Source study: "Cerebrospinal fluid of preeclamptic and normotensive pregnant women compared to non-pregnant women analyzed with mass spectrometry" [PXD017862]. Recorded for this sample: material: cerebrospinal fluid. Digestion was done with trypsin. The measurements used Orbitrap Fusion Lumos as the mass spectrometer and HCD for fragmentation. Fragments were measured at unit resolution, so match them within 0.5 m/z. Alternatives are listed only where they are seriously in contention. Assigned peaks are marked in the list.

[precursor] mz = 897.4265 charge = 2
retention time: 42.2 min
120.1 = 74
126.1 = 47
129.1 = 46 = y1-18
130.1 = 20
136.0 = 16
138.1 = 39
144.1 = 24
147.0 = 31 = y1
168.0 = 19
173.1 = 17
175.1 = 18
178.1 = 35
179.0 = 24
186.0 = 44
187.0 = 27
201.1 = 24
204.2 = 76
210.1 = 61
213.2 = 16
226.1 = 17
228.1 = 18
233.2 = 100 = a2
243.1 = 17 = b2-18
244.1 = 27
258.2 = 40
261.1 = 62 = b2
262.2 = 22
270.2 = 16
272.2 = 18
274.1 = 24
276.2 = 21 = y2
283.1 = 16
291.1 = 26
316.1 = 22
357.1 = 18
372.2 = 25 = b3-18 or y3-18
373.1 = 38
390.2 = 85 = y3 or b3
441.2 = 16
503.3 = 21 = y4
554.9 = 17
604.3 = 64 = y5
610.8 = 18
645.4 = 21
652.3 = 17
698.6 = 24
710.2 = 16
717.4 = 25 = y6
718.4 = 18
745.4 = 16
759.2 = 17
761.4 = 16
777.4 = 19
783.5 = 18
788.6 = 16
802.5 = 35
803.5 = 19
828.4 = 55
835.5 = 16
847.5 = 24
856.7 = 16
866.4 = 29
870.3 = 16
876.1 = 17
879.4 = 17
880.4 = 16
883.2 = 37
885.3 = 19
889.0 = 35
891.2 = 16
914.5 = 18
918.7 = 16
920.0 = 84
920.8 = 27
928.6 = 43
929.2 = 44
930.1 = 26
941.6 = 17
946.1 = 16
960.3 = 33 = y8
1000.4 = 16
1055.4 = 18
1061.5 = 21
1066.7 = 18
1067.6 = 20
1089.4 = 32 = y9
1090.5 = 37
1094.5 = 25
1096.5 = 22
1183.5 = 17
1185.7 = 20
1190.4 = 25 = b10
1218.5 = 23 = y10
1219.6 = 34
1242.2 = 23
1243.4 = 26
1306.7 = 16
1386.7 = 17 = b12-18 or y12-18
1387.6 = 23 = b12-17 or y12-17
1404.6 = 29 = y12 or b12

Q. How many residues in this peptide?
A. A total of 15 residues.

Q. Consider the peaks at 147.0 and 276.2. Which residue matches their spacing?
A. The observed gap, 129.2, agrees with the residue mass of glutamate (E), 129.0.

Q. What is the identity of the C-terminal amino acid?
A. K, lysine.

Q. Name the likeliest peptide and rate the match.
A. FLEGEEENELTLNEK, probability 99%

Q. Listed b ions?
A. b2 and b10.

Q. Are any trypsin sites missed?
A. There are none.

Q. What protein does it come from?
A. Secretogranin-1 (CHGB, P05060), residues 546 to 560.

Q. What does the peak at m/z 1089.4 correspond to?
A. You are looking at y9 at m/z 1089.4, which corresponds to the last 9 residues (ENELTLNEK), charge 1+.